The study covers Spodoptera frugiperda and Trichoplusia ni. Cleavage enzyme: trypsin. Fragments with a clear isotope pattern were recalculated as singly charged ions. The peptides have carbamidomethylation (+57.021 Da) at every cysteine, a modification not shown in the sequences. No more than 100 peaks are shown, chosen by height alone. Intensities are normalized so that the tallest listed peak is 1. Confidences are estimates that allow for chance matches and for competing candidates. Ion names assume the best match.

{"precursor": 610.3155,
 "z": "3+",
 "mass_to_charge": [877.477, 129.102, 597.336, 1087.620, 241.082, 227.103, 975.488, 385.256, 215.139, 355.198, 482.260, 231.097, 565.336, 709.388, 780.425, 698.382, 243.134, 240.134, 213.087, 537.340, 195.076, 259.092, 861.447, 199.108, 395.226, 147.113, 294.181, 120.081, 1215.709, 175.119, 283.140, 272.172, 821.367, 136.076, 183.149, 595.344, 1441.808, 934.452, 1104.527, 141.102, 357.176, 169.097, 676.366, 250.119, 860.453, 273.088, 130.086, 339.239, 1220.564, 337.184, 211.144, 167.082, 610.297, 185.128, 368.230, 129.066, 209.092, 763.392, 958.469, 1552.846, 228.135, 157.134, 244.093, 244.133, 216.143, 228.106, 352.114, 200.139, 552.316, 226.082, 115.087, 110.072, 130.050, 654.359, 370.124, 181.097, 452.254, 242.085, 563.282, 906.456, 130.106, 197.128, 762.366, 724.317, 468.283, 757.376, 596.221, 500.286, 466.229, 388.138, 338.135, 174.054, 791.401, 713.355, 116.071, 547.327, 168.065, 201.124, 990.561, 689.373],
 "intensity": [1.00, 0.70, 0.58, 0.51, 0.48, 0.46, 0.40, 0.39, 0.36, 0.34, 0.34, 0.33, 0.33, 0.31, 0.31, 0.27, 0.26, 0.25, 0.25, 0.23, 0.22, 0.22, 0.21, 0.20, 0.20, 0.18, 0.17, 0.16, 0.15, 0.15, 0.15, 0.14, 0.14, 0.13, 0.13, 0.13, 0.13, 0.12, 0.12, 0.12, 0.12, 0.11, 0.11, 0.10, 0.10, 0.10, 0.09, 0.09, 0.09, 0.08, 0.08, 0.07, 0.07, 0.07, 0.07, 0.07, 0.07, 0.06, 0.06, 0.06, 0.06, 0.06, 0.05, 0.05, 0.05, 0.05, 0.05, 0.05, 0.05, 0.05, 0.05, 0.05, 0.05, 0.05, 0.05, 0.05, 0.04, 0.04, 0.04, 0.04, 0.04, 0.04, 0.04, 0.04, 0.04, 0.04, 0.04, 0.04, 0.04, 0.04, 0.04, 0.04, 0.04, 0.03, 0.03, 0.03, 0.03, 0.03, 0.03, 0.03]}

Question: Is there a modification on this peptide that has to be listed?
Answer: No.

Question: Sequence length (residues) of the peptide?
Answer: 16 residues.

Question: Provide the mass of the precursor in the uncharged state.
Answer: Neutral mass: 1827.925 Da; formula: (m/z − 1.00728) × 3.

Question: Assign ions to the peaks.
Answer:
147.11 y1 +K
294.18 y2 +F
395.23 y3 +T
482.26 y4 +S
595.34 y5 +L
709.39 y6 +N
355.20 y6++
780.43 y7 +A
877.48 y8 +P
990.56 y9 +L
1087.62 y10 +P
1215.71 y11 +K
1441.81 y13 +PE
259.09 b2 +EE
388.14 b3 +E
129.10 y1-H2O
130.09 y1-NH3
763.39 y7-NH3
860.45 y8-NH3
1552.85 y14-H2O
241.08 b2-H2O
370.12 b3-H2O
596.22 b5-H2O
724.32 b6-H2O
821.37 b7-H2O
934.45 b8-H2O
231.10 a2
283.14 PAN internal
339.24 KPL internal
468.28 EKPL internal
565.34 PEKPL internal
120.08 Imm-F
130.11 y1-H2O 13C
242.09 b2-H2O 13C

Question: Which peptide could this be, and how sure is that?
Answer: EEEPEKPLPANLSTFK, 99%